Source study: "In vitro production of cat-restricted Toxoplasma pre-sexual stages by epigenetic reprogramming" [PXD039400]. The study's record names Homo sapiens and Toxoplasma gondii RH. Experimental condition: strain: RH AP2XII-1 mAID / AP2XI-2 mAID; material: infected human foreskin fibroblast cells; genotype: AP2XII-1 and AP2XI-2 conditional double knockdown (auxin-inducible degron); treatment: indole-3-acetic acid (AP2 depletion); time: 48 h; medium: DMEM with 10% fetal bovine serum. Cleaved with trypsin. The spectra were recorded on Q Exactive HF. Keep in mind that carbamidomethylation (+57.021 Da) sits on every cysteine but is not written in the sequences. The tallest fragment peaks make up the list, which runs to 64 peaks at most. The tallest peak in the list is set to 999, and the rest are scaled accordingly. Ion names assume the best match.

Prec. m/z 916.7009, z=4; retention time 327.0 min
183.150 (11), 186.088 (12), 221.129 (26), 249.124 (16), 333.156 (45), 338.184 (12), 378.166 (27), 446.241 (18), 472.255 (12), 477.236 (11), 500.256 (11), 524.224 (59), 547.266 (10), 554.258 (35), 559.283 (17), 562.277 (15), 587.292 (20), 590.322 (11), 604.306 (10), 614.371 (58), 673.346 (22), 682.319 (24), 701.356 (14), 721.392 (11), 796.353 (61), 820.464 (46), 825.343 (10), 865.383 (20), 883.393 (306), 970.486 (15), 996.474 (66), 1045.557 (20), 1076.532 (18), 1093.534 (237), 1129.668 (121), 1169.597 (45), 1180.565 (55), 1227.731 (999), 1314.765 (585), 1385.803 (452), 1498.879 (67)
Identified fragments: {"y2 +YR": 338.18, "y4 +SE": 554.26, "y5 +Q": 682.32, "y6 +N": 796.35, "y7 +S": 883.39, "y8 +I": 996.47, "y9 +P": 1093.53, "y9^2+": 547.27, "y10 +S": 1180.57, "b2 +TF": 249.12, "b3 +E": 378.17, "b4 +V": 477.24, "b5 +L": 590.32, "y7-H2O": 865.38, "b6-H2O": 701.36, "a2": 221.13}
ID: TFEVLEPLKDLCNLEHLGLDM(+15.99)SPISNQSEYR - strong
Elemental formula: C159H251N41O54S2; Calculated mass: 3662.7596 Da; Error: +4.0 ppm; Bonds covered: 12 of 30; Protein's organism: Toxoplasma gondii; Observed mass: 3662.774 Da; Order not fixed by the main ion series: T1-F2, E6-M21, S28-E29, Y30-R31
Apparently also in the isolation window: ANFLASPPLVVAYALAGR/2 at m/z 915.52, with b2 186.09, b3 333.16, b4 446.24, b6 604.31, y8 820.46, y11 1129.67